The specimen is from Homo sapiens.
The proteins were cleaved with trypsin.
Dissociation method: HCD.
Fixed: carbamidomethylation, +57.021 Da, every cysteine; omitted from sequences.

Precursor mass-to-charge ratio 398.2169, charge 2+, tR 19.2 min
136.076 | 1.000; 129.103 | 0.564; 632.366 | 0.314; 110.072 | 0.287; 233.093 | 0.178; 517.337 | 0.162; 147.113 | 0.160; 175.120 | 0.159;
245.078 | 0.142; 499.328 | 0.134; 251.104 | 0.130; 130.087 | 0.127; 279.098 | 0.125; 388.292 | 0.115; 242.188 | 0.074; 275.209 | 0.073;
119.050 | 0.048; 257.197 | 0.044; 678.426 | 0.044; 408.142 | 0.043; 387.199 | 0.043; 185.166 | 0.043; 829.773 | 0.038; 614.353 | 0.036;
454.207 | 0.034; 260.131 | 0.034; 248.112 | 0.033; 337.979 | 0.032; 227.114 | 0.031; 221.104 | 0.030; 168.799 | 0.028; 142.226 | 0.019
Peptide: YDELKK
Confidence: fair
Other contenders: YDEIKK - speculative
The sequence fits with Ile and with Leu.
Peaks accounted for, assuming the first:
immonium Y 136.076
y1-H2O 129.103
y5 632.366
y4 517.337
y1 147.113
internal-DE 245.078
y4-H2O 499.328
a2 251.104
y1-NH3 130.087
b2 279.098
y3 388.292
internal-LK 242.188
y2 275.209
y2-H2O 257.197
b3 408.142
y5-H2O 614.353